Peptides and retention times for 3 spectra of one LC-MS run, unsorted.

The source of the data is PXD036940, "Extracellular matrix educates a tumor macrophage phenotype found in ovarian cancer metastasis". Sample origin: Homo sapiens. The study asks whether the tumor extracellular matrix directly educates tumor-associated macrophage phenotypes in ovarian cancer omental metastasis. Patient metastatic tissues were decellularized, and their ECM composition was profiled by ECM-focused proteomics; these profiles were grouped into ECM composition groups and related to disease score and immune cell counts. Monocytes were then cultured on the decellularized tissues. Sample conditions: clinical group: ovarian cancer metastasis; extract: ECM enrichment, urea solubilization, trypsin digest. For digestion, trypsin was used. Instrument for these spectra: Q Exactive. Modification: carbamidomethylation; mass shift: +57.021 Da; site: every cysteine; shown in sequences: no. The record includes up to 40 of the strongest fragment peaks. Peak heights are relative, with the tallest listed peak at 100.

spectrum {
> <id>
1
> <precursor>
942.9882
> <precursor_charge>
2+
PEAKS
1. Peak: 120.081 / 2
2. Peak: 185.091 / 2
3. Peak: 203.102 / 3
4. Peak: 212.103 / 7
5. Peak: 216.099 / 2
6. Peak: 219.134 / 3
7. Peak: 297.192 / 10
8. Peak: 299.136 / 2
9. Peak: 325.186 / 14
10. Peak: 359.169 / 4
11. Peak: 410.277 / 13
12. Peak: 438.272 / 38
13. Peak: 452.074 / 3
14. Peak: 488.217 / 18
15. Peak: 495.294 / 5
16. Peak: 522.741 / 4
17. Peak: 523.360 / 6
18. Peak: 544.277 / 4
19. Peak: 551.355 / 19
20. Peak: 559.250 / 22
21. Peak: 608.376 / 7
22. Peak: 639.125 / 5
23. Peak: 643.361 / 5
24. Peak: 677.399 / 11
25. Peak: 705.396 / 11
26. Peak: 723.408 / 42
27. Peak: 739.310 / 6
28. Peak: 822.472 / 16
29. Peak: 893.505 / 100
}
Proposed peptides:
  PGGLLLGDVAPNFEANTTV - 99%
Labelled peaks: 219.13 is y2, 212.10 is b3, 325.19 is b4, 438.27 is b5, 551.36 is b6, 608.38 is b7, 723.41 is b8, 822.47 is b9, 893.51 is b10, 705.40 is b8-18, 297.19 is a4, 410.28 is a5, 523.36 is a6, 185.09 is TT-18 internal, 203.10 is TT internal, 216.10 is NT internal, 359.17 is PNF internal, 488.22 is PNFE internal, 559.25 is PNFEA internal, 120.08 is immonium F
Recorded at 119.9 min

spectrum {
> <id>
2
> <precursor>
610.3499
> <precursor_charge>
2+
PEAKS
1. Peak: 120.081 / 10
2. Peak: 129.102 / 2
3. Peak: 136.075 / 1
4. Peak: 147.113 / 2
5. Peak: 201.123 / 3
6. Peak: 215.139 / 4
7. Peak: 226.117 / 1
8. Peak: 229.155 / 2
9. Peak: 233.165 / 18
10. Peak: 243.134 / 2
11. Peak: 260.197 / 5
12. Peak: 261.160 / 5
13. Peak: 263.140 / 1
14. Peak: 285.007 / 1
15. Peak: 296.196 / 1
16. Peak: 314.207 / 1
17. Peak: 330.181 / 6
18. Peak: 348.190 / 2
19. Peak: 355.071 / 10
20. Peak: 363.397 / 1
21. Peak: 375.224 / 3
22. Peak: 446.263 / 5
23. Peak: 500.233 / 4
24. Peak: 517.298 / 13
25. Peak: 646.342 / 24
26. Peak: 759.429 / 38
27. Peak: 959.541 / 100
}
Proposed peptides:
  FLSLLEAADLK - 99%
Labelled peaks: 147.11 is y1, 260.20 is y2, 375.22 is y3, 446.26 is y4, 517.30 is y5, 646.34 is y6, 759.43 is y7, 959.54 is y9, 261.16 is b2, 348.19 is b3, 129.10 is y1-18, 330.18 is b3-18, 233.17 is a2, 201.12 is LS internal, 215.14 is LE-28 internal, 243.13 is LE internal, 296.20 is LSL-18 internal, 314.21 is LSL internal, 120.08 is immonium F
Recorded at 103.2 min

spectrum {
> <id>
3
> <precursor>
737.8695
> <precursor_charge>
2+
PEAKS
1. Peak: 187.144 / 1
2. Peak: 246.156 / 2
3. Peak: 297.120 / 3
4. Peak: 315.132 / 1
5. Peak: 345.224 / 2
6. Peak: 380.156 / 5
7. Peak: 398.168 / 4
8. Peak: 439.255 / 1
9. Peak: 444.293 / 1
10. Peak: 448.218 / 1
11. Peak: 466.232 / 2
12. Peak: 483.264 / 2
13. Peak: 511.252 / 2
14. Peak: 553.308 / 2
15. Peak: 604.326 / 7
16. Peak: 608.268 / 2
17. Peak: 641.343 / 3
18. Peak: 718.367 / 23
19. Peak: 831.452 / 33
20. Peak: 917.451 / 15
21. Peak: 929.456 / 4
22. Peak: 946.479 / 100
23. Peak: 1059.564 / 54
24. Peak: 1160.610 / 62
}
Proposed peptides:
  EGQTLDLNCVVAR - 99%
Labelled peaks: 246.16 is y2, 345.22 is y3, 444.29 is y4, 604.33 is y5, 718.37 is y6, 831.45 is y7, 946.48 is y8, 1059.56 is y9, 1160.61 is y10, 315.13 is b3, 929.46 is y8-17, 297.12 is b3-18, 398.17 is b4-18, 511.25 is b5-18
Recorded at 70.5 min